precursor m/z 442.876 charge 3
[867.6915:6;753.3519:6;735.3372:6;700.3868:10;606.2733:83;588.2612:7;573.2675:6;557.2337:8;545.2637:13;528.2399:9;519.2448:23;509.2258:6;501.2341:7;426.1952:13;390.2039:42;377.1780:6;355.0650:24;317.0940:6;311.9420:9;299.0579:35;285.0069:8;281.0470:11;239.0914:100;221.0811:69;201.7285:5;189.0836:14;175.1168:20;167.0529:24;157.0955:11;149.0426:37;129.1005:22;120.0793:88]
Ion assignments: b2-H2O²⁺ at 120.0793, y1 at 175.1168, y6²⁺ at 377.1780, y3 at 390.2039, b4-NH3 at 426.1952, y4-H2O at 501.2341, y4 at 519.2448, b5-NH3 at 557.2337, y5-H2O at 588.2612, y5 at 606.2733, y6-H2O at 735.3372, y6 at 753.3519
Peptide call: QKADMFSESQR
Conf.: 0.99
PTMs: none
Chemical formula: C54H87N17O20S
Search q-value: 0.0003
Neutral mass: 1325.606 Da

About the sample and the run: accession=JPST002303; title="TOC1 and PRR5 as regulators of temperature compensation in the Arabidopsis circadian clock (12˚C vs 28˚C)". The sample was prepared from Arabidopsis thaliana. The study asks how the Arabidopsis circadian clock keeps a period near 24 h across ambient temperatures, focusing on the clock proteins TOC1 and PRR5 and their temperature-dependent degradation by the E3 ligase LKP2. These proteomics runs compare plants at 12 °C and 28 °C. The protein sample was treated with trypsin for digestion. Instrument = Orbitrap Exploris 480; fragmentation = HCD.